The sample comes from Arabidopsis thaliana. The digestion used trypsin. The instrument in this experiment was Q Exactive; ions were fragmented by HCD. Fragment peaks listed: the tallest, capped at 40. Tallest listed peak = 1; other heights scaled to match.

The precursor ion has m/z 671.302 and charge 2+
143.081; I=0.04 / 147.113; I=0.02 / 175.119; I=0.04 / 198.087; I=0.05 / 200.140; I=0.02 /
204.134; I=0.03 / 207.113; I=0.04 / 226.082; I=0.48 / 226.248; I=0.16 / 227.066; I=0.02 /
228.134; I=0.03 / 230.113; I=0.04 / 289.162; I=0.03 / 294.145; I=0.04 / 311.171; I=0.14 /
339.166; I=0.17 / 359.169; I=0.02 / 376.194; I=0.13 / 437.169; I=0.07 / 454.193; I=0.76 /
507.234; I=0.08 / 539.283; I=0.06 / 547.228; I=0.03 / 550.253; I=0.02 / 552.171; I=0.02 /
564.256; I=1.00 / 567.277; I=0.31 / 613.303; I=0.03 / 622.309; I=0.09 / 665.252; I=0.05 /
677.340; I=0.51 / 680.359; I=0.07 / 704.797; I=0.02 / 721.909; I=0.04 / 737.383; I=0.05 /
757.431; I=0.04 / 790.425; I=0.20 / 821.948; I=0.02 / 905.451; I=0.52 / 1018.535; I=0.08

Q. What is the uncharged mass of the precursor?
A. First m/z − 1.00728, then × 2: 1340.589 Da.

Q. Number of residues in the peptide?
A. The peptide has 11 residues.

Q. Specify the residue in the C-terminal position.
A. R, arginine.

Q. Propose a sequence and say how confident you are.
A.
#1 [Acetyl]-S[Phospho]NIDLIGMSNR (prob. 0.90)

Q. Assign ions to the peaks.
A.
mz,ion
175.119,y1
200.140,int NI-CO
226.082,b2-H3PO4
228.134,int NI
289.162,y2
339.166,b3-H3PO4
359.169,y3-NH3
376.194,y3
454.193,b4-H3PO4
507.234,y4
547.228,y5-NH3
552.171,b4
564.256,y5
567.277,b5-H3PO4
622.309,precursor-H3PO4 2+
665.252,b5
677.340,y6
680.359,b6-H3PO4
737.383,b7-H3PO4
790.425,y7
905.451,y8
1018.535,y9

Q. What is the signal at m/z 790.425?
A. m/z 790.425, ion y7, the last 7 residues (LIGMSNR), charge 1+.